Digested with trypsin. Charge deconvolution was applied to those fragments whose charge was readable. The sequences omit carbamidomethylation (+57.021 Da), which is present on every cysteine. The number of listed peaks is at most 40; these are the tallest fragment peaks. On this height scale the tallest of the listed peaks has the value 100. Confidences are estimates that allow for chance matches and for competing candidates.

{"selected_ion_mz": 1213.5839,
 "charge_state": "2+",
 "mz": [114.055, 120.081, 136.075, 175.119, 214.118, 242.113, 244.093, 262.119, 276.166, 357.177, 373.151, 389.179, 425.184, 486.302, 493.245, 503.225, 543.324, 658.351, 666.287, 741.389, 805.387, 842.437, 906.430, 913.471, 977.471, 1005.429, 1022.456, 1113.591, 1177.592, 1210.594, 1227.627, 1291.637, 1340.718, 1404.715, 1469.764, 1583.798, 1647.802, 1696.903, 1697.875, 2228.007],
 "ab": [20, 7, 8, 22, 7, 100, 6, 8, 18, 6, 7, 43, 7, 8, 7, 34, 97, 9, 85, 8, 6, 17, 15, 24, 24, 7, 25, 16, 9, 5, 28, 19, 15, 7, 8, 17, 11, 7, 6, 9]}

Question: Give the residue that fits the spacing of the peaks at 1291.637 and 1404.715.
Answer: With a residue mass of 113.084, leucine or isoleucine (L/I) matches the gap of 113.078.

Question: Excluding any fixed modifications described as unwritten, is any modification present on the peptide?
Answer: Yes. Reportable: acetylation on the N-terminus and oxidation on M15.

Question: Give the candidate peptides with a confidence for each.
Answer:
* (+42.01)-AQFNYLNEINSLATM(+15.99)DGPITR 99%

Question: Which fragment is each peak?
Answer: 114.055: b1 | 120.081: imm(F) | 136.075: imm(Y) | 175.119: y1 | 214.118: a2 | 242.113: b2 | 244.093: int(NE) | 262.119: int(FN) | 276.166: y2 | 357.177: int(LNE) | 389.179: b3 | 425.184: int(FNY) | 486.302: y4 | 503.225: b4 | 543.324: y5 | 658.351: y6 | 666.287: b5 | 741.389: y7-64 | 805.387: y7 | 842.437: y8-64 | 906.430: y8 | 913.471: y9-64 | 977.471: y9 | 1005.429: b8-17 | 1022.456: b8 | 1113.591: y11-64 | 1177.592: y11 | 1227.627: y12-64 | 1291.637: y12 | 1340.718: y13-64 | 1404.715: y13 | 1469.764: y14-64 | 1583.798: y15-64 | 1647.802: y15

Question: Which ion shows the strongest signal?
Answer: The signal at m/z 242.113 corresponds to b2, namely the first 2 residues (AQ), charge 1+.

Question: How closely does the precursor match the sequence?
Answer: Computed m/z 1213.5865, giving -2.1 ppm error.

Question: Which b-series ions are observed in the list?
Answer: b1, b2, b3, b4, b5 and b8.

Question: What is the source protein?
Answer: Cell division cycle protein 20 homolog isoform X1 (LOC118276418, A0A9R0DF34, Spodoptera frugiperda), residues 2 to 22.